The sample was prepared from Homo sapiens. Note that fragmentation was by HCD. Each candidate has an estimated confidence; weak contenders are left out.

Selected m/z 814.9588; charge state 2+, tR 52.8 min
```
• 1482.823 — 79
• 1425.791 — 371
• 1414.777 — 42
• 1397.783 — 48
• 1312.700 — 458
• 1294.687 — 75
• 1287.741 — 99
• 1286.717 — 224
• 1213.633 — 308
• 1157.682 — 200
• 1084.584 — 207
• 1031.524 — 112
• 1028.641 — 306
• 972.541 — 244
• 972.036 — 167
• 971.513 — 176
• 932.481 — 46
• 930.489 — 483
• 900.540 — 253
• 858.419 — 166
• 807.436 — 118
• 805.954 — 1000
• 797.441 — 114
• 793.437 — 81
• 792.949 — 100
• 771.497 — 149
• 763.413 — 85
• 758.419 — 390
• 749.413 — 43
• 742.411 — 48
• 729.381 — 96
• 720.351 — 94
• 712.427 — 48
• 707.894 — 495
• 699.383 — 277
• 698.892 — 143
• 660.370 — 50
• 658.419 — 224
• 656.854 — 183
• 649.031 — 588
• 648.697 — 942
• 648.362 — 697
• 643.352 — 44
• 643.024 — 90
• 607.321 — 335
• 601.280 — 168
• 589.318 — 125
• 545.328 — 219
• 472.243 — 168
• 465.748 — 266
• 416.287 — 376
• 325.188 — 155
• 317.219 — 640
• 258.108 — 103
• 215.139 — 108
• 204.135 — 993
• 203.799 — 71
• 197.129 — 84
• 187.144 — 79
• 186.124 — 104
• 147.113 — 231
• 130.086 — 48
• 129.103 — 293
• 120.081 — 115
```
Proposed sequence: LTQEEKELLEVIGK [99%]
Precursor mass error: -0.1 ppm; Share of listed intensity explained: 67%; Source protein: Ankyrin repeat and MYND domain-containing protein 2 (ANKMY2, Q8IV38); Residues: 9-22; Organism: Homo sapiens; Precursor neutral mass: 1627.903 Da; Residues the ladder does not order: none
Peaks accounted for: 129.103 y1-H2O | 130.086 y1-NH3 | 147.113 y1 | 186.124 y2-H2O | 187.144 a2 | 197.129 b2-H2O | 204.135 y2 | 215.139 b2 | 258.108 internal QE | 317.219 y3 | 325.188 b3-H2O | 416.287 y4 | 472.243 b4 | 545.328 y5 | 601.280 b5 | 607.321 b10++ | 656.854 b11++ | 658.419 y6 | 698.892 y12-H2O++ | 699.383 y12-NH3++ | 707.894 y12++ | 729.381 b6 | 749.413 y13-H2O++ | 758.419 y13++ | 771.497 y7 | 805.954 precursor-H2O++ | 858.419 b7 | 900.540 y8 | 971.513 b8 | 1028.641 y9 | 1084.584 b9 | 1157.682 y10 | 1213.633 b10 | 1286.717 y11 | 1294.687 b11-H2O | 1312.700 b11 | 1397.783 a12 | 1414.777 y12 | 1425.791 b12 | 1482.823 b13